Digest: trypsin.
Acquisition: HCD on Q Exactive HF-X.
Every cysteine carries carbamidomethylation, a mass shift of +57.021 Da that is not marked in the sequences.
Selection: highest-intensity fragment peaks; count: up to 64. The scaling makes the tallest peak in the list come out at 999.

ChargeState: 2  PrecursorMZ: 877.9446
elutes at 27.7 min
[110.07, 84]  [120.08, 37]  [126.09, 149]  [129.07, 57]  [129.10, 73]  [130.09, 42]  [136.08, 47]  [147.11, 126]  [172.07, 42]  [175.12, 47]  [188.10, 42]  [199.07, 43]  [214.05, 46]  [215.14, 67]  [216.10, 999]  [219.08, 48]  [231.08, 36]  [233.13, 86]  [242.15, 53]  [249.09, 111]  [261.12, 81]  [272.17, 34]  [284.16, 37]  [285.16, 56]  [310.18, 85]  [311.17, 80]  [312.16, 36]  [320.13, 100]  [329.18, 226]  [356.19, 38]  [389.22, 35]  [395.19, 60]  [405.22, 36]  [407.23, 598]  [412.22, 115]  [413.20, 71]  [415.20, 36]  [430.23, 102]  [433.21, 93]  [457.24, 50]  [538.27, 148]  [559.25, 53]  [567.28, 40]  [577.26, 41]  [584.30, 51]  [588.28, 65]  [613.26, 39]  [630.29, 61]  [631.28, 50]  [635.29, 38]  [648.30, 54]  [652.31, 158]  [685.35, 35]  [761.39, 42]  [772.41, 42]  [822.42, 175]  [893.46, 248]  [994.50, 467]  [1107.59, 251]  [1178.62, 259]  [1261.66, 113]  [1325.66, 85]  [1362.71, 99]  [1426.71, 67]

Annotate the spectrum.
y1 +K	147.11
y2 +Y	310.18
y3 +P	407.23
y4 +M	538.27
y5 +N	652.31
y6 +K(ac)	822.42
y7 +A	893.46
y8 +T	994.50
y9 +L	1107.59
y10 +A	1178.62
y11 +M(ox)	1325.66
y12 +T	1426.71
b2 +TN	216.10
b3 +L	329.18
b4 +T	430.23
b6 +M(ox)A	648.30
b7 +L	761.39
y1-H2O	129.10
y1-NH3	130.09
y3-H2O	389.22
y5-NH3	635.29
y11-CH4SO	1261.66
y12-CH4SO	1362.71
b2-NH3	199.07
b3-H2O	311.17
b3-NH3	312.16
b4-H2O	412.22
b4-NH3	413.20
b5-H2O	559.25
b6-CH4SO	584.30
b6-H2O	630.29
b6-NH3	631.28
a2	188.10
int. LT	215.14
int. M(ox)A	219.08
int. TM(ox)-H2O	231.08
int. PY-CO	233.13
int. AK(ac)	242.15
int. TM(ox)	249.09
int. PY	261.12
int. K(ac)N	285.16
int. TM(ox)A	320.13
int. AK(ac)N	356.19
int. LTM(ox)A	433.21
int. TAK(ac)N	457.24
immonium K(ac)-NH3	126.09
immonium Y	136.08

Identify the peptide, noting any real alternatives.
TNLTM(ox)ALTAK(ac)NMPYK
Estimated probability: 99%
Runners-up: nothing close